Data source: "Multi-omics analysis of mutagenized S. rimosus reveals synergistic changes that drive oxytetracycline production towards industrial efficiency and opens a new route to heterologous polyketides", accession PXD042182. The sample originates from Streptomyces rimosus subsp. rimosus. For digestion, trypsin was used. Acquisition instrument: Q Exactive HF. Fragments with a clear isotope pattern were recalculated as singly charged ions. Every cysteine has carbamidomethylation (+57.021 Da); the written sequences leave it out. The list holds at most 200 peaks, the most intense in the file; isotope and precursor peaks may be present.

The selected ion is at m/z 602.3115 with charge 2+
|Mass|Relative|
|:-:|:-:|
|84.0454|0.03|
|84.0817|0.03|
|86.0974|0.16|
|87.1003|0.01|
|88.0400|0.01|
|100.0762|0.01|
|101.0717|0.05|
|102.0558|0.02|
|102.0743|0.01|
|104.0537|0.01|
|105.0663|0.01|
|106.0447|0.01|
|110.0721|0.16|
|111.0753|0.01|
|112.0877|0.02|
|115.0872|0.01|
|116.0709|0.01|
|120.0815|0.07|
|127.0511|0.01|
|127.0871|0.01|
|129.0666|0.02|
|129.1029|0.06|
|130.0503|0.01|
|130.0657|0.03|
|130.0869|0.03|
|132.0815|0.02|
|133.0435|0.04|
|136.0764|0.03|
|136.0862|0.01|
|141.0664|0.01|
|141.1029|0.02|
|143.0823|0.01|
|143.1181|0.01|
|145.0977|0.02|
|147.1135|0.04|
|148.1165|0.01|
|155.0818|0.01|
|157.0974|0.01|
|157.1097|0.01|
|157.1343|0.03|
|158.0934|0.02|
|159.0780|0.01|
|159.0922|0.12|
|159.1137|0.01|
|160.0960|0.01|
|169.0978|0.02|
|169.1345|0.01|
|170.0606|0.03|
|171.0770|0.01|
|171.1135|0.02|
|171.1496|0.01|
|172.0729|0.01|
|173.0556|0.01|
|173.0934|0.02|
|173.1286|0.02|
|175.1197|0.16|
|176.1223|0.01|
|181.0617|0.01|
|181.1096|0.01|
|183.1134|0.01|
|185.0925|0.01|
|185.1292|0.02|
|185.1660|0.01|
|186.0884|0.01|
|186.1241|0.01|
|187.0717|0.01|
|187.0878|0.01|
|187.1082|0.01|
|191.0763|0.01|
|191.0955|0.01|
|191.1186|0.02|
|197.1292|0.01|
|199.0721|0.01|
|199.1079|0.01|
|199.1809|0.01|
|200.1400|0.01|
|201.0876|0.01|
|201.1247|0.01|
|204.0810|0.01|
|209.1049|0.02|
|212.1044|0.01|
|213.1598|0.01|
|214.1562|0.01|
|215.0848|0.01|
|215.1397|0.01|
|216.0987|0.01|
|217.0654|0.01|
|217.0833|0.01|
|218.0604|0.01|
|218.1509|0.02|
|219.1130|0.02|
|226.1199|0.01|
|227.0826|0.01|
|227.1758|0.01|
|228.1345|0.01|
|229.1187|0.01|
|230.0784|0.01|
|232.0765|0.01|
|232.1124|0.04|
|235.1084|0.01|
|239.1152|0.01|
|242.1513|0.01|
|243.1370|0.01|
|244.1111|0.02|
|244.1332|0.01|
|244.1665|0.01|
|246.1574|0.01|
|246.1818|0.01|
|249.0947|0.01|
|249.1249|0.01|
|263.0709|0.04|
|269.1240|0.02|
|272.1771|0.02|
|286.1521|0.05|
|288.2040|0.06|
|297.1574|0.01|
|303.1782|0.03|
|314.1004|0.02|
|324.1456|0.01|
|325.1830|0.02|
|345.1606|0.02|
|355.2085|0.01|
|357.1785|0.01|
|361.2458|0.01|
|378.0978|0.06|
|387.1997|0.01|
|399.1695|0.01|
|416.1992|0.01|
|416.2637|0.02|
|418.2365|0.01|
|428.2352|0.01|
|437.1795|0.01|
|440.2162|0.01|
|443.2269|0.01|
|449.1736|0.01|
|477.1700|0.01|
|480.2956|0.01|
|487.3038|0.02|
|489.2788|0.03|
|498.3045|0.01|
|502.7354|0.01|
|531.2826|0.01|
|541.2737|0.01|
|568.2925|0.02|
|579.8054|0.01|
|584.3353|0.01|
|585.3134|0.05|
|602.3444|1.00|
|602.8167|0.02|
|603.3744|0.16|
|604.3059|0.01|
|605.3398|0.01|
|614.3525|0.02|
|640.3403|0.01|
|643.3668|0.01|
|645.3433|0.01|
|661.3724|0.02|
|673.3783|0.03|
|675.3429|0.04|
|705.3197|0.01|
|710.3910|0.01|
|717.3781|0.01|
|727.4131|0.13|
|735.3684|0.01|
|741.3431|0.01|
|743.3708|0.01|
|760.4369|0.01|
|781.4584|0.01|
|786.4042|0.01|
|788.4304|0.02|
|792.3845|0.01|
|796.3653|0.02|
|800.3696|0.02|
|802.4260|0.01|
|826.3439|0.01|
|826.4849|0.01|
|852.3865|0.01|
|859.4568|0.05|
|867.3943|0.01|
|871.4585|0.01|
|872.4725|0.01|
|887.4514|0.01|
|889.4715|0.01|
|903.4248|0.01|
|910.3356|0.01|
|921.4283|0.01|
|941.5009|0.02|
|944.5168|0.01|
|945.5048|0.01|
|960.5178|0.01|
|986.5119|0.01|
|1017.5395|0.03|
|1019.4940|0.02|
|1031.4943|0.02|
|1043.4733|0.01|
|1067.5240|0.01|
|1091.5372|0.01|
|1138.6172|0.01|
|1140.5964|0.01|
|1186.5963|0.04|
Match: ALCAIADAGSVR
Match probability: 99%
Competing matches: none found
Modified residues: only the fixed ones
Molecular formula: C49H86N16O17S
Cleavages seen: 8 of 11
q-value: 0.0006
Source protein: HTH-type transcriptional regulator BenM (benM4, A0ABY3YZ58)
Protein's organism: Streptomyces rimosus
Precursor neutral mass: 1202.608 Da
Residues whose order the peaks leave open: A1-L2, G9-V11
Fragment annotation: 175.1197 (y_1), 418.2365 (y_4), 489.2788 (y_5), 604.3059 (y_6), 675.3429 (y_7), 788.4304 (y_8), 859.4568 (y_9), 1019.4940 (y_10), 185.1292 (b_2), 345.1606 (b_3), 416.1992 (b_4), 157.1097 (y_1-H2O), 158.0934 (y_1-NH3), 157.1343 (a_2), 216.0987 (int(AGS)), 86.0974 (Imm-L/I), 88.0400 (Imm-D), 112.0877 (Imm-R-NH3), 133.0435 (Imm-C(cam)), 87.1003 (Imm-L/I iso1), 176.1223 (y_1 iso1)